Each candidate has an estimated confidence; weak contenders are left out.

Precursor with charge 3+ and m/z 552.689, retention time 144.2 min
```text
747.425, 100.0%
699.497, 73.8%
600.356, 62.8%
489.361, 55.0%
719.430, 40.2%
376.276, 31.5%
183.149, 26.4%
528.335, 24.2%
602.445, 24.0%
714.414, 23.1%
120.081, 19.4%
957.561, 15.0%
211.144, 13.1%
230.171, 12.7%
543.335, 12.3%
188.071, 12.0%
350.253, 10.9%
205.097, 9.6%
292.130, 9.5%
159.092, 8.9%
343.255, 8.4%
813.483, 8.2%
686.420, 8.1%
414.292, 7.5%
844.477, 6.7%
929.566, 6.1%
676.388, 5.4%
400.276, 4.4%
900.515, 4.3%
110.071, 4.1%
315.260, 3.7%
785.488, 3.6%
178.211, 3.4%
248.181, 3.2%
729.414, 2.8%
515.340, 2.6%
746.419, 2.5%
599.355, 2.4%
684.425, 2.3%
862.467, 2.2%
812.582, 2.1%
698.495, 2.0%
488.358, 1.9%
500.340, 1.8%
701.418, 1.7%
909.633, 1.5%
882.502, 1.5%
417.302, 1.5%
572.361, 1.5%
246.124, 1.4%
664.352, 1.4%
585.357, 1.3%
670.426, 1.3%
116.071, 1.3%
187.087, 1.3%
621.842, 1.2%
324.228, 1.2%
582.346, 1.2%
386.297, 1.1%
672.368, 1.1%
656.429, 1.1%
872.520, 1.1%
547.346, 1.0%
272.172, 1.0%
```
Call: (+229.16)-LAEGFPLPLLK(+229.16)
Match probability: 99%
PTMs: a TMT 6/10/11-plex tag on the N-terminus and a TMT 6/10/11-plex tag on K11 | Monoisotopic mass: 1655.0428 Da | Matched intensity: 78% | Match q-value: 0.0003 | Taxon: Felis catus | Neutral mass: 1655.045 Da | Order taken from the database: none
Peak assignments: 747.425 is b5+; 699.497 is y4+; 600.356 is b4+; 489.361 is y2+; 719.430 is a5+; 376.276 is y1+; 183.149 is PL-CO internal; 602.445 is y3+; 120.081 is Imm-F; 957.561 is b7+; 211.144 is PL internal; 230.171 is intact tag; 543.335 is b3+; 350.253 is y4++; 205.097 is GF internal; 343.255 is b1+; 414.292 is b2+; 844.477 is b6+; 929.566 is a7+; 315.260 is a1+; 729.414 is b5-H2O+; 515.340 is a3+; 812.582 is y5+; 909.633 is y6+; 572.361 is a4+; 324.228 is LPL internal; 582.346 is b4-H2O+; 386.297 is a2+

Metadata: Sample origin: Felis catus. Digestion enzyme: trypsin. Instrument = Orbitrap Fusion Lumos.